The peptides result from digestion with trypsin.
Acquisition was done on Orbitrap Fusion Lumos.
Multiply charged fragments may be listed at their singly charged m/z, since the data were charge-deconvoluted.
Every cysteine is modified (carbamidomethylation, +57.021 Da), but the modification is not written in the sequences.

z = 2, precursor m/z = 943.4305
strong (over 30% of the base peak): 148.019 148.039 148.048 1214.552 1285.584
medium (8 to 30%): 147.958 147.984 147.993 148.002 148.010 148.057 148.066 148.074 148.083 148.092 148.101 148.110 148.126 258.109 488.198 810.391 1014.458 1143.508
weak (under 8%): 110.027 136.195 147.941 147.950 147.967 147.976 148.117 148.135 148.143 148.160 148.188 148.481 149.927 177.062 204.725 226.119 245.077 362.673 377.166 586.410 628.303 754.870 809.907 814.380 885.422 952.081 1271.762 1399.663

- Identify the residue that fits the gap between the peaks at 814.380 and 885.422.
  With a residue mass of 71.037, alanine (A) matches the gap of 71.042.

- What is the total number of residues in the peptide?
  16 residues in total.

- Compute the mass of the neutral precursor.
  Mass (neutral) 1884.846 Da, computed as (m/z − 1.00728) × 2.

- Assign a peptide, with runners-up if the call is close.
    TEEQIAAEEAWNETEK[Label:13C(6)15N(2)]	confident

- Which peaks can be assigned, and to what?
  488.198 is b4, 628.303 is y5, 754.870 is y13-H2O^2, 814.380 is y6, 885.422 is y7, 1014.458 is y8, 1143.508 is y9, 1214.552 is y10, 1285.584 is y11